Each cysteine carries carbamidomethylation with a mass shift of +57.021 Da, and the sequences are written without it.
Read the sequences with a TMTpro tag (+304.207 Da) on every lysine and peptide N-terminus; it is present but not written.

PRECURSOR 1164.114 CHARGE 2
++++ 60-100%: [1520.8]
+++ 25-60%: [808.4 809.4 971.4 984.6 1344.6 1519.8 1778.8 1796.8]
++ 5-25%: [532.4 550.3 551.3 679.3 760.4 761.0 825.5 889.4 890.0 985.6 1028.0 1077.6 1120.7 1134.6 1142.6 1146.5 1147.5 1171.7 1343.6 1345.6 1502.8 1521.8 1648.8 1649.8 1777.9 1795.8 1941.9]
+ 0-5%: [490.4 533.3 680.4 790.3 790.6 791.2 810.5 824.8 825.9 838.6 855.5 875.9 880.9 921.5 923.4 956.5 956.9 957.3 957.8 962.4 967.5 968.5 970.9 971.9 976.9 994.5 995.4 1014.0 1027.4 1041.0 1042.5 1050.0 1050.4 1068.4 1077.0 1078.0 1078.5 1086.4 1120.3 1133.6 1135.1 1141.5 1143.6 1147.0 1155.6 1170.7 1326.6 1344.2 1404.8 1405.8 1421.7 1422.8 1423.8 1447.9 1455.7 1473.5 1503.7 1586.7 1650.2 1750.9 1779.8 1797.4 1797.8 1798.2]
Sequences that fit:
* ARPIIEGEYADEEYLVR (99%)
Chemical formula: C98[13C]7H164N24[15N]2O33
Monoisotopic mass: 2326.2130 Da
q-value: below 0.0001
Protein: Transcriptional regulator, TetR family (KY5_7022, A0A291QJP5)
Position in protein: 165-181
Taxon: Streptomyces formicae
Measured neutral mass: 2326.213 Da
Assigned peaks:
m/z 532.4: b2
m/z 550.3: y4
m/z 551.3: y4 M+1
m/z 679.3: y5
m/z 680.4: y5 M+1
m/z 808.4: y6
m/z 809.4: y6 M+1
m/z 838.6: b5-NH3
m/z 855.5: b5
m/z 889.4: b13²⁺ or y15-H2O²⁺
m/z 923.4: y7
m/z 956.5: a6
m/z 971.4: b14²⁺
m/z 984.6: b6
m/z 985.6: b6 M+1
m/z 994.5: y8
m/z 1028.0: b15²⁺
m/z 1170.7: b8
m/z 1326.6: y11-NH3
m/z 1343.6: y11
m/z 1404.8: b10
m/z 1405.8: b10 M+1
m/z 1455.7: y12-NH3
m/z 1502.8: b11-NH3
m/z 1503.7: b11-NH3 M+1
m/z 1519.8: b11
m/z 1648.8: b12
m/z 1777.9: b13
m/z 1778.8: y15-NH3
m/z 1779.8: y15-NH3 M+1
m/z 1795.8: y15

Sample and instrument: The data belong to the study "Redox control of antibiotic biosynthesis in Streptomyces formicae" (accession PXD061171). In terms of species, the sample is from Streptomyces formicae. The sample was digested using trypsin. MS instrument: Orbitrap Eclipse | fragmentation: CID. Low-resolution MS/MS; allow 0.5 m/z on fragment masses.